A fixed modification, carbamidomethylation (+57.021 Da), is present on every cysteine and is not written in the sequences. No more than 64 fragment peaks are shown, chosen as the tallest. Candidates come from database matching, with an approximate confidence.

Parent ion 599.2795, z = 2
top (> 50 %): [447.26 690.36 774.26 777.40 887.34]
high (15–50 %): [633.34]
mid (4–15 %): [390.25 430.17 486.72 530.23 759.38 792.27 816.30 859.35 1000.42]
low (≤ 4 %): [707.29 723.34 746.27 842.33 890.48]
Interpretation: unassigned

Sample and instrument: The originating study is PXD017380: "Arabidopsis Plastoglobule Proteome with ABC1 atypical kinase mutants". The sample material stems from Arabidopsis thaliana. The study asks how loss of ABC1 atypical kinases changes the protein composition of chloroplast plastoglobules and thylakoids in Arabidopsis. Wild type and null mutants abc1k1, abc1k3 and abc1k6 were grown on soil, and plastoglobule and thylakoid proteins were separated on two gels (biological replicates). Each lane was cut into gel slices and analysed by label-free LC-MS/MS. Recorded for this sample: strain: Col-0; time: 2.5 weeks growth; medium: soil, 16 hour photoperiod. Proteins were digested with trypsin. Instrument used: Q Exactive.